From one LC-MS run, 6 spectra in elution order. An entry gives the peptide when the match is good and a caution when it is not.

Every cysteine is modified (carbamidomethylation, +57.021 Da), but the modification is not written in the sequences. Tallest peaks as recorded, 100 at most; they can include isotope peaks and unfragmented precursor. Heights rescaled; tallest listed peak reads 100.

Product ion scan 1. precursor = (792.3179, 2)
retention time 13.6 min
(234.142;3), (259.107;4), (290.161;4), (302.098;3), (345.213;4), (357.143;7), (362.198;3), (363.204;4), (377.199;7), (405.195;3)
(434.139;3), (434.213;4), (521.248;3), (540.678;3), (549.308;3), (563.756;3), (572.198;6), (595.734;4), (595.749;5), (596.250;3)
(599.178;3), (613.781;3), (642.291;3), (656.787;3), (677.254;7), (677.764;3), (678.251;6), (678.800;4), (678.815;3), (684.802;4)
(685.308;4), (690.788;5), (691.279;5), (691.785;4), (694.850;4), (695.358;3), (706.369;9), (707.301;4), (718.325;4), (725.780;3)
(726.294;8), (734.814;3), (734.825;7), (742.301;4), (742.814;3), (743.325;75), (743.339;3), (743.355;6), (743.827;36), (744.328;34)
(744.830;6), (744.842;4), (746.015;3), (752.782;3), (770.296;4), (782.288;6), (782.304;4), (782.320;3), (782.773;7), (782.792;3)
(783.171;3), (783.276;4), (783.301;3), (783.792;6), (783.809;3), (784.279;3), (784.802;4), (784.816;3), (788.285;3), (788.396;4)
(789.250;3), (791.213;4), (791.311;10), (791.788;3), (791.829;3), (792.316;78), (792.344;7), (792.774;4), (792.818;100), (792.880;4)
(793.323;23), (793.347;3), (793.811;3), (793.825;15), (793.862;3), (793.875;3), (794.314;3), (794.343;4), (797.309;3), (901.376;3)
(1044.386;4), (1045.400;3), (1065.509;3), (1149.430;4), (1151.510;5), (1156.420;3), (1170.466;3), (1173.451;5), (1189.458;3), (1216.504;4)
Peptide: unidentified

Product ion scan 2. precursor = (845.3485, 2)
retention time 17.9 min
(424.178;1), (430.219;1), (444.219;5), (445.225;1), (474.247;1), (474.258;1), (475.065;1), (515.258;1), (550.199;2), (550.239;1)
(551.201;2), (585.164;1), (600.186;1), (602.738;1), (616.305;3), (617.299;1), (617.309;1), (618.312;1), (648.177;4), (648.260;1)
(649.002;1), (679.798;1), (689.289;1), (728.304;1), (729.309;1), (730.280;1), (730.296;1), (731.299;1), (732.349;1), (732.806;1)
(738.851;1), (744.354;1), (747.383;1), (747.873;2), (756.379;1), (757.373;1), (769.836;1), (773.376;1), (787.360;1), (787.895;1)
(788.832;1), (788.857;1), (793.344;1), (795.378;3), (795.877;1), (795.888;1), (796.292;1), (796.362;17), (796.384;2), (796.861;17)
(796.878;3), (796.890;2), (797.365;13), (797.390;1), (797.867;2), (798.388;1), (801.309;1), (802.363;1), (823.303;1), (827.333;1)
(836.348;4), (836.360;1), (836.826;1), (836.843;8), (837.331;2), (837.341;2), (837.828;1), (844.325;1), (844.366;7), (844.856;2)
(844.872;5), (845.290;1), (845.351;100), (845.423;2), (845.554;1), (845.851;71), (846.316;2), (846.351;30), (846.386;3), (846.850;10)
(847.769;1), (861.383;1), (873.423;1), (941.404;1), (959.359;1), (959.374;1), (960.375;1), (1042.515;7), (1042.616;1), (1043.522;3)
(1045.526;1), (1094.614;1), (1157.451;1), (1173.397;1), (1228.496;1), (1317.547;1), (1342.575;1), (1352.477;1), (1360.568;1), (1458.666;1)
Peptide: no reliable match

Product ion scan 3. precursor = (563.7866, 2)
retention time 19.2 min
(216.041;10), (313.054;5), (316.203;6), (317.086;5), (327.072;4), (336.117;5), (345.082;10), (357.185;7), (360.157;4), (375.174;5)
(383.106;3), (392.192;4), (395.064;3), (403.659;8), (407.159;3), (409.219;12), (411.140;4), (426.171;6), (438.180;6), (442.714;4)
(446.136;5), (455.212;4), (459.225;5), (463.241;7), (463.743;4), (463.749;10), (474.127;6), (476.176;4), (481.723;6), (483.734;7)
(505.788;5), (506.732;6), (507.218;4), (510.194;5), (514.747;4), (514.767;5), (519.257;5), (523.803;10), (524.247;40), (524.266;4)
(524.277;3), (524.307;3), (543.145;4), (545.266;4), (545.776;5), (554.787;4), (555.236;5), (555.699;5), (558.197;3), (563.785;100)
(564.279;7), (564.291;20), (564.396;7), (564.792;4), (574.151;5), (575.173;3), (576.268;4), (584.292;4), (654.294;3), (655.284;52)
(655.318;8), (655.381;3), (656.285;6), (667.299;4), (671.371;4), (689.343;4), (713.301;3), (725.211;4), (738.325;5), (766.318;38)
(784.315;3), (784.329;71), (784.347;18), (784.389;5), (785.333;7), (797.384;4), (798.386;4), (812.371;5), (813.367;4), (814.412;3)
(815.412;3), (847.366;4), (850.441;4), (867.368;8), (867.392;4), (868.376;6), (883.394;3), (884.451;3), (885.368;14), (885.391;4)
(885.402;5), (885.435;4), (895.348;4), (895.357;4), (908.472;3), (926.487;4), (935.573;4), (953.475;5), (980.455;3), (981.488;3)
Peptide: no confident match

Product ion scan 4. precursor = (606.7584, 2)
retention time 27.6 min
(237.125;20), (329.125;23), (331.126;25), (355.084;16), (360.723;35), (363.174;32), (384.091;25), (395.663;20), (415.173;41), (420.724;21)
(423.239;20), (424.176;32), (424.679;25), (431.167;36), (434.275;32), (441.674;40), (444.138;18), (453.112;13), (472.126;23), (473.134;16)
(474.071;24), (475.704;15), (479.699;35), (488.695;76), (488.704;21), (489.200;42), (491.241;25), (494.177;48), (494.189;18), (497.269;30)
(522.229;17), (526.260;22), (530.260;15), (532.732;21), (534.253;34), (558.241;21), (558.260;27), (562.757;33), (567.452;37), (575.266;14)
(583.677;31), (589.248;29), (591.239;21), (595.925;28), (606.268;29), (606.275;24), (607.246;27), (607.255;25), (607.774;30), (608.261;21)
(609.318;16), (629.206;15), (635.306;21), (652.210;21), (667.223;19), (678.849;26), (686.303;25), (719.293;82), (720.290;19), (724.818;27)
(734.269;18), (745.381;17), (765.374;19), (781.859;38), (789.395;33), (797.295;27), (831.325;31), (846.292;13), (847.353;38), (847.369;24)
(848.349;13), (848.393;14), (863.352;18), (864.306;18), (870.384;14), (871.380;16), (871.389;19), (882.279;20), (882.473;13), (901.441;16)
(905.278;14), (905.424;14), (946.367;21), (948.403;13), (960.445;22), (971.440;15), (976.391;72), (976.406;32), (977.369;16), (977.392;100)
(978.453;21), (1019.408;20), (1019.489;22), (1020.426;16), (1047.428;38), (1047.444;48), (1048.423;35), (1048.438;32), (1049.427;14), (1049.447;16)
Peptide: unassigned

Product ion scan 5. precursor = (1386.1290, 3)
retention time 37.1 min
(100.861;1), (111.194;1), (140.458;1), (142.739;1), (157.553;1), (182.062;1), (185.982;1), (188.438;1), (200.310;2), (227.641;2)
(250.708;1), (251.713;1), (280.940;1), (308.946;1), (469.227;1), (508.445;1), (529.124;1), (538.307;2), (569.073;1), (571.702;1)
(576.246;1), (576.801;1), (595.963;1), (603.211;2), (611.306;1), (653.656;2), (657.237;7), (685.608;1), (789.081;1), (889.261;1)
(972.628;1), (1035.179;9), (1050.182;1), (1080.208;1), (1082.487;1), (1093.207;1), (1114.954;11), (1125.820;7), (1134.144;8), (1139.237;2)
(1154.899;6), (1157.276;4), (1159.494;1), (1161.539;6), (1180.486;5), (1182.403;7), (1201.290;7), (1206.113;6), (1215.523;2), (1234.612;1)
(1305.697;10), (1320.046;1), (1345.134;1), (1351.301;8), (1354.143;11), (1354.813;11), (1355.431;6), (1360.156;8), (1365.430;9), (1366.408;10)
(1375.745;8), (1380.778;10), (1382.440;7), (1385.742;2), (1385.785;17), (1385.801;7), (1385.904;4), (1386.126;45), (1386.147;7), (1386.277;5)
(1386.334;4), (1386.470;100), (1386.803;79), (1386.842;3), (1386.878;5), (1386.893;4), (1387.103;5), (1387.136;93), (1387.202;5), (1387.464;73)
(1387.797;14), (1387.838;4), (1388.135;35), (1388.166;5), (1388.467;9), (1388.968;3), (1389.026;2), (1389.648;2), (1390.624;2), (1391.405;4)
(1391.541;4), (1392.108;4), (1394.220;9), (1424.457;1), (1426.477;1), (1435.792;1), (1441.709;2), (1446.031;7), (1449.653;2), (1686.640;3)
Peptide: no confident match

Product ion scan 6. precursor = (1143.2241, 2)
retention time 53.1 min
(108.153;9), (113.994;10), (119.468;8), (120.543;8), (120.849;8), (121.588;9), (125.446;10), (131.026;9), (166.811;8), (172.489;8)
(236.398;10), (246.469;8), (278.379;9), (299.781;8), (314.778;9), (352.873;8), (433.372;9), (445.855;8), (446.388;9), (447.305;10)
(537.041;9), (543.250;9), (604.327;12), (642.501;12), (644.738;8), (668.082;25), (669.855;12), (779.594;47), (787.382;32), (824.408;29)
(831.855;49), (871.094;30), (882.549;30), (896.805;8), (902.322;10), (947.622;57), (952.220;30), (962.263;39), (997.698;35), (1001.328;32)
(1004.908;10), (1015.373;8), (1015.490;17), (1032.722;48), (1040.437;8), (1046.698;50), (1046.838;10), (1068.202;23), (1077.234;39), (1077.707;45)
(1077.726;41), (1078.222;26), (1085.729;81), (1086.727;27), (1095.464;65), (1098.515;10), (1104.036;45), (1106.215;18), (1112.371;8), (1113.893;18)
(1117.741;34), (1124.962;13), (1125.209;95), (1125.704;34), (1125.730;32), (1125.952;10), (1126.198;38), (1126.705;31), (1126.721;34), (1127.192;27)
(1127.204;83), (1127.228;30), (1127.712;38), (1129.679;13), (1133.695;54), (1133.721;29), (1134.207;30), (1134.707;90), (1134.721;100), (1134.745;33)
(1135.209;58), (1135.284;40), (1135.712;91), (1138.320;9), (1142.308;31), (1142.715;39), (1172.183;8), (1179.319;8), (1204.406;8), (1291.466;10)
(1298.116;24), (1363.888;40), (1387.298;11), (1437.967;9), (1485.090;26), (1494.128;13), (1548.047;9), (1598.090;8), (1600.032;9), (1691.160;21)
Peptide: none found

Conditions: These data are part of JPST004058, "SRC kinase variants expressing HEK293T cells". This sample is of Homo sapiens origin. The proteins had been digested by trypsin.